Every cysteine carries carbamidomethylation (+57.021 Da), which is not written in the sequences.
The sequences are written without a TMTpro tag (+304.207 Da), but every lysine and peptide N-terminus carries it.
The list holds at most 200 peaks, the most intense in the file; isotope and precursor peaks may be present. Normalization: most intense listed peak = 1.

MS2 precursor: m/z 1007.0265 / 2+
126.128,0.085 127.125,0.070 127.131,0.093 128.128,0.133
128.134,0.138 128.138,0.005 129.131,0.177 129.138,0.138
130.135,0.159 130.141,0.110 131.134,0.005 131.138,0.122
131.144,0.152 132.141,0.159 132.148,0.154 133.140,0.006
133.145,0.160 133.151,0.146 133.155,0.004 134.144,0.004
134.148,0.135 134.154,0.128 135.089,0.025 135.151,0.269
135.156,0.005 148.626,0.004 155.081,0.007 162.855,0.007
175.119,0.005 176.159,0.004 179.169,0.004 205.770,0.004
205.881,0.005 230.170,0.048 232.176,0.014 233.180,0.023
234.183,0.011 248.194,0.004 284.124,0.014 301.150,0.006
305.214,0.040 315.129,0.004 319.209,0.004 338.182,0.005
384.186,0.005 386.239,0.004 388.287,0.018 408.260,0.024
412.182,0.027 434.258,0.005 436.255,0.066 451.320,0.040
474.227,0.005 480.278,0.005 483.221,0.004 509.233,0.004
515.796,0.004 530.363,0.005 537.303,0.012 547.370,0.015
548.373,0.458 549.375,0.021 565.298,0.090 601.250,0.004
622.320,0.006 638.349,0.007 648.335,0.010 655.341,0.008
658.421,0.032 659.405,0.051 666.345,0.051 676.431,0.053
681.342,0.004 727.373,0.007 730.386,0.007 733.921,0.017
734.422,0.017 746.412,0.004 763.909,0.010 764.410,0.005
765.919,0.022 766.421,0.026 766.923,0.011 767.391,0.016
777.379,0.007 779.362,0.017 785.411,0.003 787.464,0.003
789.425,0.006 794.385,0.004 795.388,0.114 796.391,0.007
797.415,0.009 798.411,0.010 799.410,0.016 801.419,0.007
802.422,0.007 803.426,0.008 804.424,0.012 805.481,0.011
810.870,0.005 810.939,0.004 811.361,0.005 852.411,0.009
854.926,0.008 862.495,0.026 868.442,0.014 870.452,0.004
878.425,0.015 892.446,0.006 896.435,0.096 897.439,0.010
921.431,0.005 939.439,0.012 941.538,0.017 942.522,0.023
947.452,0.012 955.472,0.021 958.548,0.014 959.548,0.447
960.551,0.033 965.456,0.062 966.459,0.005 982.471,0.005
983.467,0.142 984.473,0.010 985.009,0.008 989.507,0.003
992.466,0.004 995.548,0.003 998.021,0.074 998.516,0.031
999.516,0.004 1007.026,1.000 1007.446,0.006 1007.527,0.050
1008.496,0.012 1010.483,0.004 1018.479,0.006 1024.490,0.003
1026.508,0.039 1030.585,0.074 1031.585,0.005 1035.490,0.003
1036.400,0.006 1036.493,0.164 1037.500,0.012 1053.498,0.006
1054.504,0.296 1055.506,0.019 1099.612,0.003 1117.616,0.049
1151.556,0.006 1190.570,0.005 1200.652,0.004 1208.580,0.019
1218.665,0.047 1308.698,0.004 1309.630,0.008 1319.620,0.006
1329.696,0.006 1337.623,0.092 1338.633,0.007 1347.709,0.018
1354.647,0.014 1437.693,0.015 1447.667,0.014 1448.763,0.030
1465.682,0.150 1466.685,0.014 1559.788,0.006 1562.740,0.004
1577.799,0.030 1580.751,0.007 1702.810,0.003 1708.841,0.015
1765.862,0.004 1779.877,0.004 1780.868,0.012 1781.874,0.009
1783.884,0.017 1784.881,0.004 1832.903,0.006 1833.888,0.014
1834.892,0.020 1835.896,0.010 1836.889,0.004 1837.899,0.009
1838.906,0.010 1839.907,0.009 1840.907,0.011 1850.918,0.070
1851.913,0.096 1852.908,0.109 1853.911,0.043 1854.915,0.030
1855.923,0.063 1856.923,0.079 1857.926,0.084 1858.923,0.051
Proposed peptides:
  METETSAPGEQPK [99%]
Mods: only the fixed ones | Cleavages seen: 12 of 12 | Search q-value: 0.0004 | Protein match: Electrogenic sodium bicarbonate cotransporter 1 (Slc4a4, O88343) | Taxon: Mus musculus | Precursor neutral mass: 2012.038 Da | Residues the ladder does not order: none
Annotated peaks: 1007.026 prec++; 548.373 y2; 959.548 y6; 1054.504 b7; 135.151 reporter ion; 129.131 reporter ion; 1036.493 b7-H2O; 133.145 reporter ion; 132.141 reporter ion; 130.135 reporter ion; 132.148 reporter ion; 131.144 reporter ion; 1465.682 b11; 133.151 reporter ion; 983.467 b6; 128.134 reporter ion; 129.138 reporter ion; 134.148 reporter ion; 128.128 reporter ion; 134.154 reporter ion; 131.138 reporter ion; 795.388 b4; 130.141 reporter ion; 896.435 b5; 127.131 reporter ion; 1337.623 b10; 565.298 b2; 126.128 reporter ion; 998.021 prec-H2O++; 1030.585 y7; 127.125 reporter ion; 436.255 b1; 965.456 b6-H2O; 676.431 y3; 659.405 y3-NH3; 666.345 b3; 1007.527 prec++ iso1; 1117.616 y8; 1218.665 y9; 451.320 y1; 305.214 whole tag; 1026.508 a7; 960.551 y6 iso1; 658.421 y3-H2O; 998.516 prec-H2O++ iso1; 1577.799 y12; 1448.763 y11; 412.182 int(PGEQ); 862.495 y5; 408.260 a1; 942.522 y6-NH3; 955.472 a6; 549.375 y2 iso1; 1208.580 b9; 1055.506 b7 iso1; 1347.709 y10; 941.538 y6-H2O; 767.391 a4; 878.425 b5-H2O; 1437.693 a11; 868.442 a5; 284.124 int(PGE); 1447.667 b11-H2O; 1466.685 b11 iso1; 537.303 a2; 1037.500 b7-H2O iso1; 805.481 y4; 897.439 b5 iso1; 984.473 b6 iso1; 648.335 b3-H2O; 1309.630 a10; 1338.633 b10 iso1; 638.349 a3; 796.391 b4 iso1; 777.379 b4-H2O; 155.081 int(PG); 1329.696 y10-H2O; 1559.788 y12-H2O; 1151.556 b8; 1319.620 b10-H2O; 133.140 reporter ion; 131.134 reporter ion; 128.138 reporter ion; 1190.570 b9-H2O; 135.156 reporter ion; 530.363 y2-H2O; 1031.585 y7 iso1; 480.278 y6++; 966.459 b6-H2O iso1; 134.144 reporter ion; 509.233 int(PGEQP); 133.155 reporter ion; 1562.740 b12; 315.129 int(GEQ); 515.796 y7++; 1200.652 y9-H2O; 1099.612 y8-H2O; 787.464 y4-H2O

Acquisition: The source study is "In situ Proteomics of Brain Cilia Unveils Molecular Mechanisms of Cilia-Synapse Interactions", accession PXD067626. The sample under study is from Mus musculus. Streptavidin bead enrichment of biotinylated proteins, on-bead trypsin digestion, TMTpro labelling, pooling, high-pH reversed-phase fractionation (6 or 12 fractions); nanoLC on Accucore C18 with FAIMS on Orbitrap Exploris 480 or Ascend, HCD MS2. Sample conditions: extract: streptavidin-enriched biotinylated proteins; fraction: fraction 1. Protease used: trypsin. Fragmented by HCD.